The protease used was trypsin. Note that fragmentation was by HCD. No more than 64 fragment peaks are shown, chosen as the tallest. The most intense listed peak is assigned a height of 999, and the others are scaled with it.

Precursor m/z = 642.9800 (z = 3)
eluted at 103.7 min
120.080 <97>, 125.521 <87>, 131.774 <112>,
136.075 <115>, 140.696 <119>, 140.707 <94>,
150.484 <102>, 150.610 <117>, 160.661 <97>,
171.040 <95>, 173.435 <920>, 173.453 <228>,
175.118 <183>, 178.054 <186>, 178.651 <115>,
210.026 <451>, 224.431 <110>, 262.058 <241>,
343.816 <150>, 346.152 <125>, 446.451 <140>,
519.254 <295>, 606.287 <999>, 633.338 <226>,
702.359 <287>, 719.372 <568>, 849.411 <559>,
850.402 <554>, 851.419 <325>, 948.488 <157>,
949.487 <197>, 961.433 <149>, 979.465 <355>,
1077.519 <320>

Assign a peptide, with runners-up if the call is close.
HPEGIVSEVEMLSSQER (0.99)

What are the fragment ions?
| m/z | ion |
|---|---|
| 175.118 | y1 |
| 519.254 | y4 |
| 606.287 | y5 |
| 719.372 | y6 |
| 850.402 | y7 |
| 979.465 | y8 |
| 633.338 | b6 |
| 849.411 | b8 |
| 948.488 | b9 |
| 1077.519 | b10 |
| 961.433 | y8-H2O |
| 346.152 | b3-H2O |
| 702.359 | b7-H2O |